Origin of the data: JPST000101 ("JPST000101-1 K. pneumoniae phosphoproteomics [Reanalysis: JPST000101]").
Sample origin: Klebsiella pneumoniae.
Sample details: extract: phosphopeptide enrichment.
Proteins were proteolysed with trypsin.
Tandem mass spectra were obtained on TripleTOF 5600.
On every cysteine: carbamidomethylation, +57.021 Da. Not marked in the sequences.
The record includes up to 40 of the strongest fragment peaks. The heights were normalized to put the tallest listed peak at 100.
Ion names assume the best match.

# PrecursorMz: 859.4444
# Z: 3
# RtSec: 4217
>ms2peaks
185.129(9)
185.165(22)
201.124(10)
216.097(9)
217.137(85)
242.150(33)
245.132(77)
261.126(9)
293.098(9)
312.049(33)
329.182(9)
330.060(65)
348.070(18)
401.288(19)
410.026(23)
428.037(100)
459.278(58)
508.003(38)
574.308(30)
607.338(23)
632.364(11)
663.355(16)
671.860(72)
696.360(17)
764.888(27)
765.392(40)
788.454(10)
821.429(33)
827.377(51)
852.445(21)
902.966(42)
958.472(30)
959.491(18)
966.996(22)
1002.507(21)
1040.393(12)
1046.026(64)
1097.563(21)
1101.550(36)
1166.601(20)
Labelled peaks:
m/z 459.278: y3
m/z 574.308: y4
m/z 607.338: y11²⁺
m/z 671.860: y12²⁺
m/z 764.888: y14²⁺
m/z 821.429: y15²⁺
m/z 902.966: y16²⁺
m/z 966.996: y17²⁺
m/z 1002.507: y18²⁺
m/z 1046.026: y19²⁺
m/z 1166.601: y21²⁺
m/z 245.132: b2
m/z 1097.563: y10-NH3
m/z 663.355: y12-NH3²⁺
m/z 958.472: y17-NH3²⁺
m/z 1101.550: y20-NH3²⁺
m/z 217.137: a2
m/z 185.129: int(IA)
m/z 216.097: int(QS)
m/z 242.150: int(LQ)
m/z 329.182: int(LQS)
m/z 765.392: y14²⁺ isotope
Best match: LMLQSAQYIADEVGGVVLDDQRR
Match confidence: 0.99
Also possible: none close
Modifications: none | Elemental formula: C110H182N32O37S | Monoisotopic mass: 2575.3064 Da | Bonds covered: 11 of 22 | Source protein: Cell division protein ZipA (zipA, A6TC48) | Position in protein: 309-331 | Organism: Klebsiella pneumoniae | Measured neutral mass: 2575.311 Da | Order not fixed by the main ion series: L1-M2, L3-Q4, A10-D11, V13-D19, Q21-R23